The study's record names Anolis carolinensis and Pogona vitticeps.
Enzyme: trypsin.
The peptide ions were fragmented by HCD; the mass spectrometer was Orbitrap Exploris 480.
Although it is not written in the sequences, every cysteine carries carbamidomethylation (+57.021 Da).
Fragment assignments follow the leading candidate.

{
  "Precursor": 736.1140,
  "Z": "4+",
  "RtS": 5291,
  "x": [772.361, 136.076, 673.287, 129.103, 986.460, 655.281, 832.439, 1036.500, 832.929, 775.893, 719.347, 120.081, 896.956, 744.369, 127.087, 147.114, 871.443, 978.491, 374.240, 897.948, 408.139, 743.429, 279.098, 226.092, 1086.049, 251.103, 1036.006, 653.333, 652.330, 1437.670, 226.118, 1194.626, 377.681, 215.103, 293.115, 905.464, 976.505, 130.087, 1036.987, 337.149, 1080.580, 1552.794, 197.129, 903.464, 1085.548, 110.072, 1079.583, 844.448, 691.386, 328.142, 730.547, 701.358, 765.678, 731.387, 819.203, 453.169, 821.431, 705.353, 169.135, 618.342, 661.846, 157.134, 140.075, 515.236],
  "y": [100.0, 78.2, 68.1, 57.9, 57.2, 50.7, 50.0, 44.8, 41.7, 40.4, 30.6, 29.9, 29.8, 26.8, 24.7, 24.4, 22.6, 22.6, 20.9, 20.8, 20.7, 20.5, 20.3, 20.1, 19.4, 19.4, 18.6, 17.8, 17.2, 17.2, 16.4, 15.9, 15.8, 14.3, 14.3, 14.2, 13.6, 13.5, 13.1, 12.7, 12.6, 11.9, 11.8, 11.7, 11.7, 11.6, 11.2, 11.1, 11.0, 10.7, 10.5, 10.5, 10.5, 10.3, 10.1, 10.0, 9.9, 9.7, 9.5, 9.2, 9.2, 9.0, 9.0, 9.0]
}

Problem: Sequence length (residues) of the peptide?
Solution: A total of 26 residues.

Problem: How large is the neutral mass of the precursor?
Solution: 2940.427 Da, where the mass equals 4 times (m/z − 1.00728).

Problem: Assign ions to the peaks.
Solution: y1 +K at 147.11; y4 +AGV at 374.24; y6 +YD at 652.33; y10 at 1079.58; y11 +D at 1194.63; y12^2 +Q at 661.85; y13 +D at 1437.67; y13^2 at 719.35; y14^2 +I at 775.89; y15^2 +L at 832.44; y16^2 +E at 896.96; y17^2 +Y at 978.49; y18^2 +D at 1036.01; y19^2 +V at 1085.55; b6 at 673.29; b6^2 at 337.15; b7 +V at 772.36; b8 +V at 871.44; b9 +D at 986.46; y1-H2O at 129.10; y1-NH3 at 130.09; y12-NH3^2 at 653.33; b6-H2O at 655.28; b6-H2O^2 at 328.14; b7-H2O^2 at 377.68; b13-NH3^2 at 744.37; internal VD at 215.10; internal DY-CO at 251.10; internal DY at 279.10; internal YE at 293.12; internal DYE at 408.14; Y immonium at 136.08; y18^2+i at 1036.50; y10+i at 1080.58; y19^2+i at 1086.05

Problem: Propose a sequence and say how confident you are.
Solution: RNEDASVVDYELIDQDAKDLYDAGVK
Conf.: near certain, 99%

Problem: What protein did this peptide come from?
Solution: Annexin (ANXA2, A0ABM5EYN8, Pogona vitticeps), residues 179 to 204.